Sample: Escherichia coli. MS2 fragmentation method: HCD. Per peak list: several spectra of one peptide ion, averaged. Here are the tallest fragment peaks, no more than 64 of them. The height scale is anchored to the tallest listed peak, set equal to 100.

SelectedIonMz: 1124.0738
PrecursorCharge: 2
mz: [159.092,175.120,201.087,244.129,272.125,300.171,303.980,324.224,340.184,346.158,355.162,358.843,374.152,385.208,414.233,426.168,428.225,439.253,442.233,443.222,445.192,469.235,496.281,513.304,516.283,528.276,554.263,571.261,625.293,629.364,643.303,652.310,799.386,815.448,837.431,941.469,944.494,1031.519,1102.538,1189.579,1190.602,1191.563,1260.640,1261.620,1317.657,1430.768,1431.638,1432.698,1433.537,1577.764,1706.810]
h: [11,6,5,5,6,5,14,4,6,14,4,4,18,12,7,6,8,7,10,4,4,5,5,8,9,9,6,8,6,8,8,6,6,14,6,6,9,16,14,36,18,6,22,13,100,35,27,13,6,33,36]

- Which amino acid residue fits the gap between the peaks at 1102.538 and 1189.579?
  Peak-to-peak difference 87.041; matches serine (S), residue mass 87.032.

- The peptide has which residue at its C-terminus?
  Arginine, written R.

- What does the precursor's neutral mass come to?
  2246.133 Da, calculated as (m/z − 1.00728) × 2.

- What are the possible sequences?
    VGLDGVEFLGASASEWINGGIR - secure, 99%

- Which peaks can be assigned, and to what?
  159.092 W immonium; 175.120 y1; 272.125 DGV internal; 300.171 WI internal; 385.208 b4; 414.233 a5; 442.233 b5; 516.283 y5; 629.364 y6; 652.310 b7-H2O; 799.386 b8-H2O; 815.448 y7; 944.494 y8; 1031.519 y9; 1102.538 y10; 1189.579 y11; 1260.640 y12; 1317.657 y13; 1430.768 y14; 1432.698 b15; 1577.764 y15; 1706.810 y16

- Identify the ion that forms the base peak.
  Ion: y13. m/z: 1317.657. Corresponds to the last 13 residues (GASASEWINGGIR), charge 1+.

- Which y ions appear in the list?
  y1, y5, y6, y7, y8, y9, y10, y11, y12, y13, y14, y15 and y16.